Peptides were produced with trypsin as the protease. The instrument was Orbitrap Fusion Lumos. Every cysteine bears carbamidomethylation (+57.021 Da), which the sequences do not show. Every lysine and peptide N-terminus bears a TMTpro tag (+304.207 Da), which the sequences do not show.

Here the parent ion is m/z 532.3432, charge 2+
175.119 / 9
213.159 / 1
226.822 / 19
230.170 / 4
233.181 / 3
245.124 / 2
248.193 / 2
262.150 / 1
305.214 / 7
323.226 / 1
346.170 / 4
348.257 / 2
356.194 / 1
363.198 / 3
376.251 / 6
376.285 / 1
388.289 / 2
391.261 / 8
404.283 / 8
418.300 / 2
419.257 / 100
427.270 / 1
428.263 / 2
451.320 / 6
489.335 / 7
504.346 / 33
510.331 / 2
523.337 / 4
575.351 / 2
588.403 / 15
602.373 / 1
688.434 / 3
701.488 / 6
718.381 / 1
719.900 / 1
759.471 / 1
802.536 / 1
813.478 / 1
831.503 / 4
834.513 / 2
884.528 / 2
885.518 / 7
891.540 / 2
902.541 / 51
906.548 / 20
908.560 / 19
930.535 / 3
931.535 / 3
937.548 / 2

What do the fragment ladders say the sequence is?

Precursor m/z = 532.3432, charge = 2+, neutral mass = 1062.672 Da.

y ions, from the C-terminus, starting at water plus a proton (19.018):
y1 175.119: +156.101 = R
y2 262.150: +87.031 = S
y3 363.198: +101.048 = T
y5 575.351: +212.153 = tentatively L/I + V, order unknown
y6 688.434: +113.083 = L/I
Step from the last y ion to MH+: 375.25 = A with the terminal +304.21

From a start of one proton (1.007), the b ions read from the N-terminal end:
b1 376.251: +375.244 = A with the terminal +304.21
b2 489.335: +113.084 = L/I
b3 588.403: +99.068 = V
b4 701.488: +113.085 = L/I
b5 802.536: +101.048 = T
From the final b ion to the whole peptide (MH+ minus water): 243.13 = tentatively R + S, order unknown

The assignment is AIVITSR, and calculation gives its mass as 1062.672 Da. Caveat: nothing in these steps tells L from I.

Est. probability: 0.99
Ions assigned:
y1: 175.119
y2-NH3: 245.124
y2: 262.150
intact tag: 305.214
y3-NH3: 346.170
a1: 348.257
y3: 363.198
b1: 376.251
b2: 489.335
p-H2O^2: 523.337
y5: 575.351
b3: 588.403
y6: 688.434
b4: 701.488
b5: 802.536